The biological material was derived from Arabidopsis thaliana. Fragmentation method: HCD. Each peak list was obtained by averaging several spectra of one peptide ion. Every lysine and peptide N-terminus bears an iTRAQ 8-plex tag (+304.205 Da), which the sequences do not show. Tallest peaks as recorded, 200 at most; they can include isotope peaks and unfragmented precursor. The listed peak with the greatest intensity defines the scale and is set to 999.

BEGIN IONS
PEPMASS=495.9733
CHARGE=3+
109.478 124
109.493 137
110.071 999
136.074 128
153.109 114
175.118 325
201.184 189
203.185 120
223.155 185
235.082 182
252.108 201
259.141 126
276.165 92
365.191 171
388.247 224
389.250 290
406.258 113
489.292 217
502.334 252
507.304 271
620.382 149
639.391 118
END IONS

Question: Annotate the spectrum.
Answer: [(175.118, "y1 +R"), (276.165, "y2 +T"), (389.250, "y3 +L"), (502.334, "y4 +I"), (639.391, "y5 +H"), (406.258, "b1 +T"), (507.304, "b2 +T"), (620.382, "b3 +L"), (259.141, "y2-NH3"), (489.292, "b2-H2O"), (252.108, "int. NH"), (365.191, "int. LNH"), (110.071, "Imm-H")]

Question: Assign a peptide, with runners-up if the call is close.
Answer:
#1 TTLLNHILTR - near certain, 99%

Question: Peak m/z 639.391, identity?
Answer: The identity of the m/z 639.391 peak is y5: the last 5 residues (HILTR), charge 1+.

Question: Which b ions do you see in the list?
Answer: b1, b2 and b3.

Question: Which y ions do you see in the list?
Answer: y1, y2, y3, y4 and y5.